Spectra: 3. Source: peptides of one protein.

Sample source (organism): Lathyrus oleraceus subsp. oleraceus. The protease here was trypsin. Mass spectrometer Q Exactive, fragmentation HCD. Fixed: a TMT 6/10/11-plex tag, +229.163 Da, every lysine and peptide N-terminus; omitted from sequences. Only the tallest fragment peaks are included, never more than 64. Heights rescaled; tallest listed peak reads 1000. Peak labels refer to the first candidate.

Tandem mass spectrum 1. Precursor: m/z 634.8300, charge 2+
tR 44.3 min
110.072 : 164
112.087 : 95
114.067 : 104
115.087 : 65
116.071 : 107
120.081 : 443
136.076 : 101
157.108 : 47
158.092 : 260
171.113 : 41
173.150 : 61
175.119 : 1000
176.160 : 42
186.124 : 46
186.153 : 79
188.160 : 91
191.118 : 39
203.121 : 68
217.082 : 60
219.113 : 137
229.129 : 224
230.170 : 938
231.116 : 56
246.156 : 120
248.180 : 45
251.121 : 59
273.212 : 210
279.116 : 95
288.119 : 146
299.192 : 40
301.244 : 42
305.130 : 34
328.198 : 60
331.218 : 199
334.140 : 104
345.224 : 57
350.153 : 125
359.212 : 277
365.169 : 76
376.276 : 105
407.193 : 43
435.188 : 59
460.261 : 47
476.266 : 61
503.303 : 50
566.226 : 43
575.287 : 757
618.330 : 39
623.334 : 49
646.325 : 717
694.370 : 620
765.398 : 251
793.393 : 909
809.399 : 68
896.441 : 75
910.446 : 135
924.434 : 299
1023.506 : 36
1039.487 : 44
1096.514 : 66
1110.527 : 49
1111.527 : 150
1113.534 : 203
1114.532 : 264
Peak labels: y1 (175.12), y2 (246.16), y3 (345.22), y4 (476.27), y5 (623.33), y6 (694.37), y7 (809.40), y8 (910.45), b1 (359.21), b2 (460.26), b3 (575.29), b4 (646.33), b5 (793.39), b6 (924.43), b7 (1023.51), y1-H2O (157.11), y1-NH3 (158.09), y2-NH3 (229.13), y3-NH3 (328.20), a1 (331.22), a4 (618.33), a5 (765.40), a6 (896.44), VA internal (171.11), AF-CO internal (191.12), MV-CO internal (203.12), TD internal (217.08), AF internal (219.11), MV internal (231.12), FM-CO internal (251.12), FM internal (279.12), TDA internal (288.12), DAF internal (334.14), AFM internal (350.15), TDAF internal (435.19), Imm-R-NH3 (112.09), Imm-F (120.08), cleaved tag (230.17)
Putative peptide: ETDAFMVAR
Estimated probability: 0.99

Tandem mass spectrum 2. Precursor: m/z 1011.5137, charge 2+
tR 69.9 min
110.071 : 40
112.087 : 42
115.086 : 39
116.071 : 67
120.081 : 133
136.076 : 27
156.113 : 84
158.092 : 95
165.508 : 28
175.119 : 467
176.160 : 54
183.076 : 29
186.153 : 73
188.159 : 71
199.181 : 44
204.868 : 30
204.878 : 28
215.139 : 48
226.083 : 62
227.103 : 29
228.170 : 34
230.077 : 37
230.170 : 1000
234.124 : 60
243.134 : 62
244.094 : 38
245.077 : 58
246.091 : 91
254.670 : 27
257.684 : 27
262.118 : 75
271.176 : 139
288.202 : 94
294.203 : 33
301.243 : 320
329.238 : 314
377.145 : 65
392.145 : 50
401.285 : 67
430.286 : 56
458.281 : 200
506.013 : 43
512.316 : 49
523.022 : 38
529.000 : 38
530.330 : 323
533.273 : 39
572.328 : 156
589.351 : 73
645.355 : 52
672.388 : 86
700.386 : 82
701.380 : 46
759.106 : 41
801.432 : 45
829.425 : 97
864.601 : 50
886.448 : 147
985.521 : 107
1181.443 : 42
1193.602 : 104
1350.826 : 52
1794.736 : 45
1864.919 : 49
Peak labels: y1 (175.12), y2 (288.20), y3 (401.29), y4 (530.33), y5 (645.36), y10 (1193.60), b1 (329.24), b2 (458.28), b3 (572.33), b4 (700.39), b5 (829.43), b6 (886.45), b7 (985.52), y1-NH3 (158.09), y2-NH3 (271.18), y4-H2O (512.32), a1 (301.24), a2 (430.29), a4 (672.39), a5 (801.43), EI-CO internal (215.14), EN-H2O internal (226.08), NF-CO internal (234.12), EI internal (243.13), EN internal (244.09), DE internal (245.08), MN internal (246.09), NF internal (262.12), NFD internal (377.15), FDE internal (392.15), Imm-R-NH3 (112.09), Imm-F (120.08), cleaved tag (230.17)
Putative peptide: VENQEGVMNFDEILR
Estimated probability: 0.99

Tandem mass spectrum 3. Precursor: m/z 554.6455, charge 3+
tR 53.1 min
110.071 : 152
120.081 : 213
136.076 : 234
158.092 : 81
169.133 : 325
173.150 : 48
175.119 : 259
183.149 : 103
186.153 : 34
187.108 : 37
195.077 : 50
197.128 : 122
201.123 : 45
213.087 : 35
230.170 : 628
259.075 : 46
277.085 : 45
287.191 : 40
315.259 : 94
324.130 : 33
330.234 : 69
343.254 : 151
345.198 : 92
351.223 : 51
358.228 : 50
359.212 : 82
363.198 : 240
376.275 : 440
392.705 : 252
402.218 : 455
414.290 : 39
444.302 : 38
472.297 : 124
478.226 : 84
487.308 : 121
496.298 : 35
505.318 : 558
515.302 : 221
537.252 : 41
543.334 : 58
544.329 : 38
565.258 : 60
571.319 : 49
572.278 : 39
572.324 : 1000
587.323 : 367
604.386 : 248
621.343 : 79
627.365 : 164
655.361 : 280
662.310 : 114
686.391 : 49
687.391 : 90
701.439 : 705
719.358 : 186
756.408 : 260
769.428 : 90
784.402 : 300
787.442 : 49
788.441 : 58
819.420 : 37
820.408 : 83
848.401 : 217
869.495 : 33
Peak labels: y1 (376.28), y2 (505.32), y3 (604.39), y4 (701.44), y4 2+ (351.22), b1 (287.19), b2 (402.22), b3 (515.30), b4 (572.32), b5 (719.36), b6 (848.40), b5-CH4SO (655.36), b6-CH4SO (784.40), a3 (487.31), a4 (544.33), a6 (820.41), PV-CO internal (169.13), PV internal (197.13), M[Oxidation]E-H2O internal (259.08), M[Oxidation]E internal (277.09), cleaved tag (230.17)
Putative peptide: GDLGM[Oxidation]EIPVEK
Estimated probability: 0.99
Probably mixed in: IEDVTPIPSDSTR (3+), giving y1 (175.12), y3 (363.20), b2 (472.30), y4 (478.23), y5 (565.26), b3 (587.32), y6 (662.31), b4 (686.39), b5 (787.44)

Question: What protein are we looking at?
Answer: Pyruvate kinase (KIW84_011328, A0A9D4YNY4, Pisum sativum).

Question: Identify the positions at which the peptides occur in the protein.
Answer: VENQEGVMNFDEILR (241-255), ETDAFMVAR (256-264), GDLGMEIPVEK (265-275).

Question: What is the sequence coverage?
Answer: The peptides include 35 of the 510 residues of the protein (7%).